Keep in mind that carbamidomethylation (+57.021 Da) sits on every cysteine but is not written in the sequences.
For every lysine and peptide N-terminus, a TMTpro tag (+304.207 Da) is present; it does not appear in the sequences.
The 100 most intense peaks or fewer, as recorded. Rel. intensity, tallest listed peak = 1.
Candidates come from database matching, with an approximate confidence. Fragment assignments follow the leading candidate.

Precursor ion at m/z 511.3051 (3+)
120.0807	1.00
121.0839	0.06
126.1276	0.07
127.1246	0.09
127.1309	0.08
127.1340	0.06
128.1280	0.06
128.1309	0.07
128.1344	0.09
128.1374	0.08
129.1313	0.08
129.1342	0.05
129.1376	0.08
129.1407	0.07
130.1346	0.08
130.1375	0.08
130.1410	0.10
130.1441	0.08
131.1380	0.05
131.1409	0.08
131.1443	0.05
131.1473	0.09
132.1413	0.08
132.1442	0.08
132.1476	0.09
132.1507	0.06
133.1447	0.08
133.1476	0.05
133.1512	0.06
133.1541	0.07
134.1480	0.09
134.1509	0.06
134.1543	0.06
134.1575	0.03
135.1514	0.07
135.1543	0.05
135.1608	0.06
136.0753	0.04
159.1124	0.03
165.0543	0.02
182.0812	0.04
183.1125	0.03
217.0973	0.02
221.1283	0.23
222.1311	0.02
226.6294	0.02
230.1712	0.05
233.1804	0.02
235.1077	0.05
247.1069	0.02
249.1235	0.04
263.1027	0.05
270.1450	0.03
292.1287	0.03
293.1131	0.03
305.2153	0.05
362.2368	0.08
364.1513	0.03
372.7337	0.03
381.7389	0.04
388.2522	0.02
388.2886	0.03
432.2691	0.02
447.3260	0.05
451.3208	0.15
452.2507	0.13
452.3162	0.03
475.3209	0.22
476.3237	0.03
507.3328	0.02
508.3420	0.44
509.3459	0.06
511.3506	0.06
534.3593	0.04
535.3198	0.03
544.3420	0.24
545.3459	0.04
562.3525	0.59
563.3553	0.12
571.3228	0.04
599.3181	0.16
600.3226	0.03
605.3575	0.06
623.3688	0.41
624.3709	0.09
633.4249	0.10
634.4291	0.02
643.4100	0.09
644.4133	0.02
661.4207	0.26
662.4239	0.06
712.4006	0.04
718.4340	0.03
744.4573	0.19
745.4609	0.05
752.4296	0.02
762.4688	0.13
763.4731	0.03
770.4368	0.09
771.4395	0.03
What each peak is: 451.32: y(1) +K; 508.34: y(2) +G; 623.37: y(3) +D; 770.44: y(4) +F; 362.24: b(1) +G; 475.32: b(2) +L; 562.35: b(3) +S; 661.42: b(4) +V; 762.47: b(5) +T; 605.36: y(3)-H2O; 752.43: y(4)-H2O; 544.34: b(3)-H2O; 643.41: b(4)-H2O; 744.46: b(5)-H2O; 447.33: a(2); 534.36: a(3); 633.42: a(4); 221.13: int(TF-CO); 235.11: int(FD-CO); 249.12: int(TF); 263.10: int(FD); 364.15: int(TFD); 120.08: imm(F); 305.22: tag ion; 126.13: tag reporter; 127.12: tag reporter; 127.13: tag reporter; 127.13: tag reporter; 128.13: tag reporter; 128.13: tag reporter; 128.13: tag reporter; 128.14: tag reporter; 129.13: tag reporter; 129.13: tag reporter; 129.14: tag reporter; 129.14: tag reporter; 130.13: tag reporter; 130.14: tag reporter; 130.14: tag reporter; 130.14: tag reporter; 131.14: tag reporter; 131.14: tag reporter; 131.14: tag reporter; 131.15: tag reporter; 132.14: tag reporter; 132.14: tag reporter; 132.15: tag reporter; 132.15: tag reporter; 133.14: tag reporter; 133.15: tag reporter; 133.15: tag reporter; 133.15: tag reporter; 134.15: tag reporter; 134.15: tag reporter; 134.15: tag reporter; 134.16: tag reporter; 135.15: tag reporter; 135.15: tag reporter; 135.16: tag reporter; 121.08: imm(F) 13C; 222.13: int(TF-CO) 13C; 476.32: b(2) 13C; 509.35: y(2) 13C; 545.35: b(3)-H2O 13C; 563.36: b(3) 13C; 624.37: y(3) 13C; 634.43: a(4) 13C; 644.41: b(4)-H2O 13C; 662.42: b(4) 13C; 745.46: b(5)-H2O 13C; 763.47: b(5) 13C; 771.44: y(4) 13C
Candidate peptides: {"GLSVTFDGK": "99%"}
Precursor mass error: +2.1 ppm; Matched intensity: 88%; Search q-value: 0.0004; Protein's organism: Homo sapiens

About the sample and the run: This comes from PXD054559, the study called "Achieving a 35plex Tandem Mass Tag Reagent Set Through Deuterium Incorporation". The sample comes from Homo sapiens. Sample conditions: material: cells. Protein cleavage by trypsin. The peptide ions were fragmented by HCD.